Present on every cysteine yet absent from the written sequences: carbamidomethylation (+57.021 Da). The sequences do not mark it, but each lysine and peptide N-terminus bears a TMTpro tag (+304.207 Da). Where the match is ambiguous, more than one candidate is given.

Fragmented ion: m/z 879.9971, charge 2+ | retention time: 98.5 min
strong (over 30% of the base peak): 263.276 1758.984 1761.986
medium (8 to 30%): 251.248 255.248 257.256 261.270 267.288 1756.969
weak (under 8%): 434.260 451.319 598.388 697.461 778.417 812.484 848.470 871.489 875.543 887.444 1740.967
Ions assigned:
y1 +K	451.319
y2 +F	598.388
y3 +V	697.461
y4 +D	812.484
b1 +E	434.260
precursor-NH3^2	871.489
precursor	1758.984
Call: ENQTAVDVFK
Confidence: 90%
Other possibilities: none close
Precursor error: -0.7 ppm | Matched intensity: 31% | Bond coverage: 5 of 9 | Order taken from the database: N2-V6

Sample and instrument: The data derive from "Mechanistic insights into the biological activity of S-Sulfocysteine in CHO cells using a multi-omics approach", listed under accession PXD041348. The sample under study is from Cricetulus griseus. Conditions of this sample: run type: fraction series; strain: CHO-K1 GS; material: cells; extract: tryptic peptides, high pH reversed-phase fraction; fraction: fraction 2. Peptides were produced with trypsin as the protease. The instrument used was timsTOF Pro.